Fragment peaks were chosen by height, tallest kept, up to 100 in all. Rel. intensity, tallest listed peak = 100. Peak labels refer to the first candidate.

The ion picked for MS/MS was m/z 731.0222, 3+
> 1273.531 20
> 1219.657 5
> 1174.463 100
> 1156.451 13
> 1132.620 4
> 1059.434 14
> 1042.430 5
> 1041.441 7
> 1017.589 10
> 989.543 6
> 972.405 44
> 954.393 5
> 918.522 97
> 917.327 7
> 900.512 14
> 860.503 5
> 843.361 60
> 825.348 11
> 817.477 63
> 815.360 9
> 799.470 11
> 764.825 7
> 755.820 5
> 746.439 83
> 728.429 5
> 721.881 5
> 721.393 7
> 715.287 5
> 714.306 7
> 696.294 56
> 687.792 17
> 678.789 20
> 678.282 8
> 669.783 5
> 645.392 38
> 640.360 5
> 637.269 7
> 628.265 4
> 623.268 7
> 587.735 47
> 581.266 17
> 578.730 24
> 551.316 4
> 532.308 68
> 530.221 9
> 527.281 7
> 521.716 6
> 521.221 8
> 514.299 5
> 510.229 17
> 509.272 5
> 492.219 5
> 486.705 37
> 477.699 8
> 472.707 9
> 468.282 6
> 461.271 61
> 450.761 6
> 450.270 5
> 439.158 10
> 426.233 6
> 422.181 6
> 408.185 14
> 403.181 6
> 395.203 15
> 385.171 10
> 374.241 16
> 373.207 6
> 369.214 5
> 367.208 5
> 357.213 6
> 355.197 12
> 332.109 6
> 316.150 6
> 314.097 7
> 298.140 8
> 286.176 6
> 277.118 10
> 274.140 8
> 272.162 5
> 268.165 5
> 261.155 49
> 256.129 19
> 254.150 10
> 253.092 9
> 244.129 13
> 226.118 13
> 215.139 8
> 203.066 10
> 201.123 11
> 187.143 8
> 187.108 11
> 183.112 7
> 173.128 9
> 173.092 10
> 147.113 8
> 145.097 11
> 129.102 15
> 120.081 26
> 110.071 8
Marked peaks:
ion	m/z
y1 +K	147.113
y2 +N	261.155
y3 +I	374.241
y4 +S	461.271
y5 +A	532.308
y6 +L	645.392
y7 +T	746.439
y8 +A	817.477
y9 +T	918.522
y10 +V	1017.589
y11 +N(+0.98)	1132.620
y12 +S	1219.657
b4	395.203
b5 +D	510.229
b6 +A	581.266
b7 +D	696.294
b8 +F	843.361
b8++	422.181
b9 +E	972.405
b9++	486.705
b10 +S	1059.434
b10++	530.221
b11 +N(+0.98)	1174.463
b11++	587.735
b12 +V	1273.531
b12++	637.269
b13++ +T	687.792
y1-H2O	129.102
y2-NH3	244.129
y3-NH3	357.213
y5-H2O	514.299
y7-H2O	728.429
y8-H2O	799.470
y9-H2O	900.512
y9-H2O++	450.761
b5-H2O	492.219
b7-H2O	678.282
b8-H2O	825.348
b9-H2O	954.393
b9-H2O++	477.699
b10-H2O++	521.221
b11-H2O	1156.451
b11-H2O++	578.730
b12-H2O++	628.265
b13-H2O++	678.789
b14-H2O++	714.306
b15-H2O++	764.825
a4	367.208
internal TA-CO	145.097
internal TA	173.092
internal VT-CO	173.128
internal VT-H2O	183.112
internal TL-CO	187.143
internal VT	201.123
internal SN(+0.98)	203.066
internal TL	215.139
internal HD	253.092
internal VTA-H2O	254.150
internal TAT-H2O	256.129
internal ATL-H2O	268.165
internal VTA	272.162
internal TAT	274.140
internal FE	277.118
internal ATL	286.176
internal N(+0.98)VT-H2O	298.140
internal ESN(+0.98)-H2O	314.097
internal N(+0.98)VT	316.150
internal ESN(+0.98)	332.109
internal VTAT	373.207
internal SN(+0.98)VT	403.181
internal HDAD	439.158
Imm-H	110.071
Imm-F	120.081
Proposed sequence: TGVHDADFESN(+0.98)VTATLASINK [0.99]
PTMs: deamidation on N11
Chemical formula: C93H147N25O36
Matched intensity: 88%

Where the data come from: Organism(s): Homo sapiens. The protease used was trypsin. Fragmentation type: HCD.